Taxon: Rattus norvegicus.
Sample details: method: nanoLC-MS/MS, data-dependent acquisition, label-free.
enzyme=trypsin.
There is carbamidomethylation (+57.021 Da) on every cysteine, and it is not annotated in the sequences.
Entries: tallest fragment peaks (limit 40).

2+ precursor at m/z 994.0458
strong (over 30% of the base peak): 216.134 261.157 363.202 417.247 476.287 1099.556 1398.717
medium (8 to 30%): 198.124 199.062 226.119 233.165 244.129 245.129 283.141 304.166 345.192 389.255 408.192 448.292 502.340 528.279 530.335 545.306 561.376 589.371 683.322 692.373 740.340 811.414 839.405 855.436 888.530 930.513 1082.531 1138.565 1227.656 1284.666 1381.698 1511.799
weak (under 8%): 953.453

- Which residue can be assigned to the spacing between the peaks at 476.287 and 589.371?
  The residue matching the gap of 113.084 is leucine or isoleucine (L/I), residue mass 113.084.

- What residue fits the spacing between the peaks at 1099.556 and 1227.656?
  Gap: 128.100 | Match: lysine (K) | Residue mass: 128.095

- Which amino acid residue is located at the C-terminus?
  K, that is, lysine.

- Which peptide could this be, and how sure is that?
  {"SKFLINGKPFYFQGVNK": "almost certain, 99%"}

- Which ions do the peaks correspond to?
  y9	1099.56
y2	261.16
y4	417.25
b4	476.29
y12	1398.72
b2	216.13
b3	363.20
b5	589.37
y13	1511.80
b3-H2O	345.19
y11	1284.67
y6	692.37
internal PFY	408.19
b8	888.53
a5	561.38
y5	545.31
y7	855.44
y5-NH3	528.28
y12-NH3	1381.70
a4	448.29
y9-NH3	1082.53
internal PF	245.13
y10	1227.66
internal KFL	389.26
y2-NH3	244.13
internal PFYFQ	683.32
internal KFLI	502.34
internal PFYFQG	740.34
b2-H2O	198.12

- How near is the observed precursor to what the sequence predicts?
  Theoretical m/z = 994.0436, thus error = +2.2 ppm.

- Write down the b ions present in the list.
  b2, b3, b4, b5 and b8.